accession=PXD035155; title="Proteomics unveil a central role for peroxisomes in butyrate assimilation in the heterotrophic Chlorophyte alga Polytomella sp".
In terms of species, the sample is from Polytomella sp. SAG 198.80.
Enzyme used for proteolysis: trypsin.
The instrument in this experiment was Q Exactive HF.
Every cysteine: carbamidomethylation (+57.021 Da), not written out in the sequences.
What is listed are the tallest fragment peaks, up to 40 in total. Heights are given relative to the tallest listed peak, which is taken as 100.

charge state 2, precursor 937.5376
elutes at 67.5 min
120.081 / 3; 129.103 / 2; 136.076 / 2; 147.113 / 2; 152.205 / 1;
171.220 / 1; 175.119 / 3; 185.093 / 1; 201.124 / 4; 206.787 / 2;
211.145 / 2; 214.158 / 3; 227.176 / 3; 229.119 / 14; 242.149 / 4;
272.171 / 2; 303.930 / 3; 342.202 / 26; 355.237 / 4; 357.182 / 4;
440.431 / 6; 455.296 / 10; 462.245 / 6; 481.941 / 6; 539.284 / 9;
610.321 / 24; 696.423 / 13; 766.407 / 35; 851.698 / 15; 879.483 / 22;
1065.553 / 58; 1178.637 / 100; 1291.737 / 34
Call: DLILQIIGEIGVAGATYK
How sure: 99%
Theoretical neutral mass: 1873.0561 Da
Precursor error: +2.4 ppm
Explained intensity: 83%
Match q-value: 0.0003
Protein: Aconitase/3-isopropylmalate dehydratase large subunit alpha/beta/alpha domain-containing protein (PPAR00522_LOCUS15009, A0A7S0YKB9)
Location: 228-245
Order taken from the database: D1-L2, L4-Q5, G8-E9, G11-V12, G14-Y17
Assignments: 147.113 = y1; 539.284 = y5; 610.321 = y6; 766.407 = y8; 879.483 = y9; 1065.553 = y11; 1178.637 = y12; 1291.737 = y13; 229.119 = b2; 342.202 = b3; 696.423 = b6; 129.103 = y1-H2O; 201.124 = a2; 227.176 = LI internal; 242.149 = LQ internal; 136.076 = imm(Y)